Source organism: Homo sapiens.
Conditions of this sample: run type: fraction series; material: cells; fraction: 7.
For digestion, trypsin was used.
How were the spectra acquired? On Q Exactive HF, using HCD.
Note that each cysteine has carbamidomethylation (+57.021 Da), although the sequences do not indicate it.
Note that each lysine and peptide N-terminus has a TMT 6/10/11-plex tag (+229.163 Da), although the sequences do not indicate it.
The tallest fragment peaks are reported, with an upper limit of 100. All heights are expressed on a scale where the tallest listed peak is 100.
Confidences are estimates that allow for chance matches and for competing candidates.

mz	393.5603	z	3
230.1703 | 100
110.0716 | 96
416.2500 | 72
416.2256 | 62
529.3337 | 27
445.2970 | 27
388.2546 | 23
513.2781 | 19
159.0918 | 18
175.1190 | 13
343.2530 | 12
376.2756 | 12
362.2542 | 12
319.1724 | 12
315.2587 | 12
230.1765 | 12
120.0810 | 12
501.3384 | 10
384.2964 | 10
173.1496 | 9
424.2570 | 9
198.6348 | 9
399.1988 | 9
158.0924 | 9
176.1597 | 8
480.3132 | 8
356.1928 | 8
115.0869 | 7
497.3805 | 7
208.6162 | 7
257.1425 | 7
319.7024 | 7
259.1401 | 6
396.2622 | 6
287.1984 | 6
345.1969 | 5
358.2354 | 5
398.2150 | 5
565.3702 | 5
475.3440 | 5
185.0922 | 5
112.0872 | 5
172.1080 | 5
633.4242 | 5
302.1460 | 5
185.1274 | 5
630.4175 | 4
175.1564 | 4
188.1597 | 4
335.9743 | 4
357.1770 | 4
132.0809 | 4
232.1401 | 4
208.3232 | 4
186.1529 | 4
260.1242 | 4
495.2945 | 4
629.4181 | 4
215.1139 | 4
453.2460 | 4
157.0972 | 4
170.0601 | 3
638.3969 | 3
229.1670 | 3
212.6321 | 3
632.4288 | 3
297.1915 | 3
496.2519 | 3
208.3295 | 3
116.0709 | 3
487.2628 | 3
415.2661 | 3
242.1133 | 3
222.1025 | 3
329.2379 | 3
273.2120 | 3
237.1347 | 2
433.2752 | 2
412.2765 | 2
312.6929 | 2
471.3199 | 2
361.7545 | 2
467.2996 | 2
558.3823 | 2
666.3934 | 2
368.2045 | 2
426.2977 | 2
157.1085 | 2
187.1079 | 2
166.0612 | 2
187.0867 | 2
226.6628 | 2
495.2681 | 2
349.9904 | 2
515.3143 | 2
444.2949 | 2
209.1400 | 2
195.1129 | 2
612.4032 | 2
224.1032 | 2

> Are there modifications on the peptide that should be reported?
None to report.

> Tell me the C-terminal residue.
Arginine, R.

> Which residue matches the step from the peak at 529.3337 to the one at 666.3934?
A difference of 137.0597 is observed; it matches histidine (H), residue mass 137.0589.

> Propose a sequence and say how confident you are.
- WIHPPSGR - confident, 99%

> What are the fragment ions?
| m/z | ion |
|---|---|
| 175.1190 | y1 +R |
| 232.1401 | y2 +G |
| 319.1724 | y3 +S |
| 416.2256 | y4 +P |
| 208.6162 | y4++ |
| 513.2781 | y5 +P |
| 257.1425 | y5++ |
| 416.2500 | b1 +W |
| 529.3337 | b2 +I |
| 666.3934 | b3 +H |
| 157.1085 | y1-H2O |
| 158.0924 | y1-NH3 |
| 215.1139 | y2-NH3 |
| 302.1460 | y3-NH3 |
| 398.2150 | y4-H2O |
| 399.1988 | y4-NH3 |
| 495.2681 | y5-H2O |
| 496.2519 | y5-NH3 |
| 388.2546 | a1 |
| 501.3384 | a2 |
| 638.3969 | a3 |
| 157.0972 | internal PS-CO |
| 185.0922 | internal PS |
| 195.1129 | internal PP |
| 224.1032 | internal PSG-H2O |
| 242.1133 | internal PSG |
| 110.0716 | H immonium |
| 112.0872 | R-NH3 immonium |
| 159.0918 | W immonium |
| 230.1703 | tag ion |